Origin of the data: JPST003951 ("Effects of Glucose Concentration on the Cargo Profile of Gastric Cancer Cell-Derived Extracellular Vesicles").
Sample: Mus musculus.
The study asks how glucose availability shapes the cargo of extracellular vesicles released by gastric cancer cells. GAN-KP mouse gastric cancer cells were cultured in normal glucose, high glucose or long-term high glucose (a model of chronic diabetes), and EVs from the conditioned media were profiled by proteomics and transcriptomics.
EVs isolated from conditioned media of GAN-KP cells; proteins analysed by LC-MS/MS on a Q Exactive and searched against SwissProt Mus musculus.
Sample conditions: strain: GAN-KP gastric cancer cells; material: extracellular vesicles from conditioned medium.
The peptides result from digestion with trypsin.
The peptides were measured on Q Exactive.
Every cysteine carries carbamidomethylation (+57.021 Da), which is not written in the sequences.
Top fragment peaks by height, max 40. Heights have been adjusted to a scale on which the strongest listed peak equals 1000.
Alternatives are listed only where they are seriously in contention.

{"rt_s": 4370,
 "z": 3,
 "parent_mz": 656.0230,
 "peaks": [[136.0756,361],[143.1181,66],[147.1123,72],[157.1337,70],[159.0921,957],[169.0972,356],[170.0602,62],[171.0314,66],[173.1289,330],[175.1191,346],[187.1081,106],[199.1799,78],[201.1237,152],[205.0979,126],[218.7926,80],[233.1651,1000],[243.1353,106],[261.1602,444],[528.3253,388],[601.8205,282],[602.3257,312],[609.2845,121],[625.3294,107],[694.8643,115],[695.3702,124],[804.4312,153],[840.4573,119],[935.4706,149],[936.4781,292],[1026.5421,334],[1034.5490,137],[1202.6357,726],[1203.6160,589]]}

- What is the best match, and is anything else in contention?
  FLFGIWPAVMFEPQRK (confidence 99%)

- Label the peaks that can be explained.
  y1 147.11
W immonium 159.09
int PA 169.10
int FG 205.10
a2 233.17
b2 261.16
y4 528.33
y10^2 601.82
y10^2 M+1 602.33
y11^2 694.86
y11^2 M+1 695.37
y6 804.43
y7 935.47
y8 1034.55
y10 1202.64

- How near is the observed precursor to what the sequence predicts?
  The expected m/z is 656.0184, making the error +6.9 ppm.

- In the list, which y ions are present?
  y1, y4, y6, y7, y8, y10 and y11.

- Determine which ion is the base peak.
  Identity of m/z 233.1651: a2 - the first 2 residues (FL), charge 1+, minus CO.